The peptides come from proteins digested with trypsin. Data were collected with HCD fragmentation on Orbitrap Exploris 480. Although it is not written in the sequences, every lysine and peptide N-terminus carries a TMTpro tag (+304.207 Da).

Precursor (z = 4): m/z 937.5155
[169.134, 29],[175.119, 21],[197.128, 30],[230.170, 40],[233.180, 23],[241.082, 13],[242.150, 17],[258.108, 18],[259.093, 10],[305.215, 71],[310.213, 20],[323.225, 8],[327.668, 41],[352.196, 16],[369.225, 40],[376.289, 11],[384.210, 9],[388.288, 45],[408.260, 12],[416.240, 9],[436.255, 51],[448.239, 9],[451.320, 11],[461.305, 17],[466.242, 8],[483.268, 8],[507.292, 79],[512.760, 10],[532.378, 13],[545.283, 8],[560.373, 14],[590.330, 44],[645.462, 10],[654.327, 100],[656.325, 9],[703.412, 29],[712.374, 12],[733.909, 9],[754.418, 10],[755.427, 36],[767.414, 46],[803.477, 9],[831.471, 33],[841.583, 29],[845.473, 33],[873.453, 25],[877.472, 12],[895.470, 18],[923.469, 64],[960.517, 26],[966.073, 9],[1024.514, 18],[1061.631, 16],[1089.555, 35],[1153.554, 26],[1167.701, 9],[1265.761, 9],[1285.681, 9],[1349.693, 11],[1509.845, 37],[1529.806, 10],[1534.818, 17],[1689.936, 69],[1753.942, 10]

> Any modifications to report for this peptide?
Yes, it carries oxidation on M3 and oxidation on M14.

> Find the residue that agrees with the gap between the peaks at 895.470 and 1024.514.
The peaks are 129.044 apart, matching glutamate (E) with residue mass 129.043.

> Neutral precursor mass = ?
Neutral mass = 4 × (m/z − 1.00728) = 3746.033 Da.

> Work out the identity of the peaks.
169.134 PV-CO internal; 175.119 y1; 197.128 PV internal; 241.082 EE-H2O internal; 242.150 LQ internal; 258.108 QE internal; 259.093 EE internal; 305.215 whole tag; 310.213 PVI internal; 352.196 y3-NH3; 369.225 y3; 408.260 a1; 436.255 b1; 466.242 y4-NH3; 483.268 y4; 507.292 b2; 532.378 VK internal; 590.330 b3-CH4SO; 645.462 IVK internal; 654.327 b3; 703.412 b4-CH4SO; 712.374 y6; 755.427 y11++; 767.414 b4; 831.471 b5-CH4SO; 841.583 PVIVK internal; 845.473 y13-CH4SO++; 877.472 y13++; 895.470 b5; 923.469 y8; 960.517 b6-CH4SO; 1024.514 b6; 1089.555 b7-CH4SO; 1153.554 b7; 1285.681 b9-CH4SO; 1509.845 y11; 1689.936 b22++; 1753.942 y13

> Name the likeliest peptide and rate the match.
MAM(ox)LQEEPVIVKPM(ox)PGKPNTQNPPR
Probability correct: 99%